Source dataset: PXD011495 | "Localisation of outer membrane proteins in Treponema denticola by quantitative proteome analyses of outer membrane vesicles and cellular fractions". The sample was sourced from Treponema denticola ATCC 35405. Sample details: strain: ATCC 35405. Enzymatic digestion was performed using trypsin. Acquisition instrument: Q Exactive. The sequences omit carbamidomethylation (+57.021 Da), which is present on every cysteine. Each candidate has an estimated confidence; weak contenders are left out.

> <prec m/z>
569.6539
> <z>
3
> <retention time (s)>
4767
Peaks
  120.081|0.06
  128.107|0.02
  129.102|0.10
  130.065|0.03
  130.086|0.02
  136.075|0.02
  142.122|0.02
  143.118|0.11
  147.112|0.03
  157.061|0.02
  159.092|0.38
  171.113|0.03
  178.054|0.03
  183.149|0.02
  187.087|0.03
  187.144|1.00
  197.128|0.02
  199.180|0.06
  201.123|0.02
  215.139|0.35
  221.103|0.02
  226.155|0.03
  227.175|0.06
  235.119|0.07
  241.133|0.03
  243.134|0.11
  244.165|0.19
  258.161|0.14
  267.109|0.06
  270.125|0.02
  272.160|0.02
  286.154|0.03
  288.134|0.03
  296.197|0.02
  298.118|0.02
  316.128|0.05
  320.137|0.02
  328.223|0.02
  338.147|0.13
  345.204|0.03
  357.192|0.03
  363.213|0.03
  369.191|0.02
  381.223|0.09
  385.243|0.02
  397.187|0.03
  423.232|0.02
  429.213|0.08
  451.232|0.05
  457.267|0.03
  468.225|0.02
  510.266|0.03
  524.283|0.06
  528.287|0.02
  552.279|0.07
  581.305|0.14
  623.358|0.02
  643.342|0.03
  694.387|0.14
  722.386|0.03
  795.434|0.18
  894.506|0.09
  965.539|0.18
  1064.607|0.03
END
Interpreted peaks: 129.102 = y1-H2O | 130.086 = y1-NH3 | 143.118 = internal VA-CO | 147.112 = y1 | 159.092 = W immonium | 171.113 = internal VA | 187.144 = a2 | 197.128 = b2-H2O | 199.180 = internal LL-CO | 201.123 = internal VT | 215.139 = b2 | 226.155 = y2-H2O | 227.175 = internal LL | 235.119 = internal HP | 243.134 = internal LE | 244.165 = y2 | 258.161 = internal WV-CO | 267.109 = internal EH | 272.160 = internal AVT | 286.154 = internal WV | 288.134 = internal EW-CO | 298.118 = internal EW-H2O | 316.128 = internal EW | 320.137 = internal AEH-H2O | 328.223 = b3 | 338.147 = internal AEH | 357.192 = internal WVA | 363.213 = y3-H2O | 381.223 = y3 | 385.243 = internal AVTL | 429.213 = internal LEW | 451.232 = internal LAEH | 457.267 = b4 | 510.266 = y4 | 581.305 = y5 | 643.342 = b5 | 694.387 = y6 | 795.434 = y7 | 894.506 = y8 | 965.539 = y9 | 1064.607 = y10
Candidate: TLLEWVAVTLAEHPK (very strong)
Monoisotopic mass: 1705.9403 Da
Precursor error: -0.3 ppm
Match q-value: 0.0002
Source protein: type II site-specific deoxyribonuclease (tdeIIIR, Q73P88)
Organism: Treponema denticola
Stretches of unproven order: T1-L2